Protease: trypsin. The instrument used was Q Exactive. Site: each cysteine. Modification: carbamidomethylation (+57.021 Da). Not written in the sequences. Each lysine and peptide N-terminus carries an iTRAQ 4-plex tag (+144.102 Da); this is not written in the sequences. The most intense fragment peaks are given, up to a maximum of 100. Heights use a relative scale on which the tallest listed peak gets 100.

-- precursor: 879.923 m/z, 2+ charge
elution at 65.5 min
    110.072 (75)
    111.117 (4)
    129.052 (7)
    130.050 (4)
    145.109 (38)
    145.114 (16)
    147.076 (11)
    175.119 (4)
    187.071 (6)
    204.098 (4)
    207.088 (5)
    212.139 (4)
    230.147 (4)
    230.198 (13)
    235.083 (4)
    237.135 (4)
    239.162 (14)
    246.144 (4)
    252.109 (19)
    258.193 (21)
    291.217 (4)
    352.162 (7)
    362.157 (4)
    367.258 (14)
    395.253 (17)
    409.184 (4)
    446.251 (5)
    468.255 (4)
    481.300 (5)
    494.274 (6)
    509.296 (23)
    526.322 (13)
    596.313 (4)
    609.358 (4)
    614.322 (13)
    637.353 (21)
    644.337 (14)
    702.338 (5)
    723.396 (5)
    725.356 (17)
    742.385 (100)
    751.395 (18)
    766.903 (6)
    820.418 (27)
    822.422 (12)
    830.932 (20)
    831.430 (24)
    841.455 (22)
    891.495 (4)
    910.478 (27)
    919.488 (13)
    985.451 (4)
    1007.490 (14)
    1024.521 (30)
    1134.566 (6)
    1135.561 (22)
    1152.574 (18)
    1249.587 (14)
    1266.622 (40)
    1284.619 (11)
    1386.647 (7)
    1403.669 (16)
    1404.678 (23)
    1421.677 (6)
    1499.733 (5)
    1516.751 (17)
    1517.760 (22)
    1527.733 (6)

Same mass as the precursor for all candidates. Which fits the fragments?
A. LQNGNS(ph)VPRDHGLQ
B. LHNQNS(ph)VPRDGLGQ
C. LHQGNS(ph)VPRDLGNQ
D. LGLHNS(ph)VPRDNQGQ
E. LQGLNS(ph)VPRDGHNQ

Option B, LHNQNS(ph)VPRDGLGQ. Matches among the b and y ions: 4 for A, 9 for B, 3 for C, 3 for D and 2 for E.

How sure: very high, 99%
Annotated peaks:
742.385: y7
110.072: immonium H
1266.622: y12-98
145.109: tag ion
1024.521: y10-98
910.478: y9-98
820.418: b6-98
831.430: precursor-98^2+ isotope
1404.678: y13-98 isotope
509.296: b3
841.455: y8
637.353: b4
258.193: b1
830.932: precursor-98^2+
252.109: internal-HN
751.395: b5
1152.574: y11-98
725.356: y7-17
395.253: b2
1403.669: y13-98
367.258: a2
644.337: b10-98^2+
230.198: a1
919.488: b7-98
147.076: y1
187.071: y2-17
481.300: a3
702.338: y13-98^2+
609.358: a4
130.050: y1-17
596.313: internal-PRDGLG
468.255: internal-VPRD
204.098: y2